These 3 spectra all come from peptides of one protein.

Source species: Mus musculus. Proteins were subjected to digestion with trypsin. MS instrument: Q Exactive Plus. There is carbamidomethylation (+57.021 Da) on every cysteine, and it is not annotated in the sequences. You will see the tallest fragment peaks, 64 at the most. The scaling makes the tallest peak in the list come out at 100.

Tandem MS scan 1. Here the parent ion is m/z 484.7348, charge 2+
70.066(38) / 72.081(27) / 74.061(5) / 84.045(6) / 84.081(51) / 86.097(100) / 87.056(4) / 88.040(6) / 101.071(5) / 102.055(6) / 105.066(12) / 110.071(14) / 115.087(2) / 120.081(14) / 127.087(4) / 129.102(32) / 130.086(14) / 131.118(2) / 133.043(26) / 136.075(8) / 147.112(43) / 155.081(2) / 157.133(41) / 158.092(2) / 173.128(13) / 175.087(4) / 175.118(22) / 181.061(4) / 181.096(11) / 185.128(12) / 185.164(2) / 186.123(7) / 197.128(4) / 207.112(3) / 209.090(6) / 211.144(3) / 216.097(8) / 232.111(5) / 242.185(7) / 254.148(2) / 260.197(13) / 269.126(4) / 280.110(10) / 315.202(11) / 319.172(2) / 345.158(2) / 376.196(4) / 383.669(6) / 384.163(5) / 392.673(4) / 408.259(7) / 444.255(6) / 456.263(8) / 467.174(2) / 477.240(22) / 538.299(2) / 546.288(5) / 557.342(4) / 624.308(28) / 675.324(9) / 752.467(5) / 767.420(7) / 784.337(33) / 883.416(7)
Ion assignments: 175.12 (y1); 376.20 (y3); 477.24 (y4); 624.31 (y5); 784.34 (y6); 392.67 (y6²⁺); 185.13 (b2); 345.16 (b3); 158.09 (y1-NH3); 383.67 (y6-H2O²⁺); 384.16 (y6-NH3²⁺); 157.13 (a2); 74.06 (T immonium); 86.10 (L/I immonium); 87.06 (N immonium); 120.08 (F immonium); 133.04 (C(cam) immonium)
Top candidate: ALCFTNSR (prob. 0.99)

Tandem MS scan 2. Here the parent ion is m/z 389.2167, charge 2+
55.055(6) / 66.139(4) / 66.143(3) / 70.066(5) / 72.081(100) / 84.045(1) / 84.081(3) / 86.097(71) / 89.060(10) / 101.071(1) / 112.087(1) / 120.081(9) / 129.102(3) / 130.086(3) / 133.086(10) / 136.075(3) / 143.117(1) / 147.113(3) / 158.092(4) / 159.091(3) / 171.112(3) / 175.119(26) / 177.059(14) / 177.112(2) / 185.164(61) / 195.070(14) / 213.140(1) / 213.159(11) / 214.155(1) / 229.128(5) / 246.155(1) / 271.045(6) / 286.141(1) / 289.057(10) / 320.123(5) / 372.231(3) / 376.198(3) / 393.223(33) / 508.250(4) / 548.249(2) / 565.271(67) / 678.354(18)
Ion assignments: 175.12 (y1); 246.16 (y2); 393.22 (y3); 508.25 (y4); 565.27 (y5); 678.35 (y6); 213.16 (b2); 158.09 (y1-NH3); 229.13 (y2-NH3); 376.20 (y3-NH3); 548.25 (y5-NH3); 185.16 (a2); 143.12 (int LG-CO); 171.11 (int LG); 286.14 (int LGD); 320.12 (int GDF); 72.08 (V immonium); 86.10 (L/I immonium); 112.09 (R-NH3 immonium); 120.08 (F immonium)
Top candidate: VLGDFAR (prob. 0.99)

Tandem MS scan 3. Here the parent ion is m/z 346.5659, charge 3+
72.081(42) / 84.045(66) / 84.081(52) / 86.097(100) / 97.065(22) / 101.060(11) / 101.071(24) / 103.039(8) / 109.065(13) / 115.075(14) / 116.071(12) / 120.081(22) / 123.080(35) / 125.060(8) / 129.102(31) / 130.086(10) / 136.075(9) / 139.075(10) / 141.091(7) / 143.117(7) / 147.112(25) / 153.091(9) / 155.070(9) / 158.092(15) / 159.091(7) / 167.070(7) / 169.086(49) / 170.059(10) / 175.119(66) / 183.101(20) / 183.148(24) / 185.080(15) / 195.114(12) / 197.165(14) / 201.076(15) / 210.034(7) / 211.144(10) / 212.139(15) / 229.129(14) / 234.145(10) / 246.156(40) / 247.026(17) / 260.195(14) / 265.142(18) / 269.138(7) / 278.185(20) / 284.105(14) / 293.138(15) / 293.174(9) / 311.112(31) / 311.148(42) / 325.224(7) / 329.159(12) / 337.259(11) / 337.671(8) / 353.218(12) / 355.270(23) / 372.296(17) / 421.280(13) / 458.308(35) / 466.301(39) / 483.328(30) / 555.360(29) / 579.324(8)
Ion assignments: 175.12 (y1); 246.16 (y2); 458.31 (y4); 555.36 (y5); 278.19 (y5²⁺); 355.27 (b3); 483.33 (b4); 158.09 (y1-NH3); 229.13 (y2-NH3); 337.26 (b3-H2O); 466.30 (b4-NH3); 72.08 (V immonium); 84.05 (Q-NH3 immonium); 84.08 (K-NH3 immonium); 86.10 (L/I immonium); 101.07 (Q immonium)
Top candidate: KLLQPLVAR (prob. 0.99)

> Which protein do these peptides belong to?
ATP-dependent RNA helicase DDX51 (Ddx51, Q6P9R1).

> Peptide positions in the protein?
VLGDFAR (134-140), ALCFTNSR (480-487), KLLQPLVAR (610-618).

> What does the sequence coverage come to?
Covered residues: 24/639 (4%).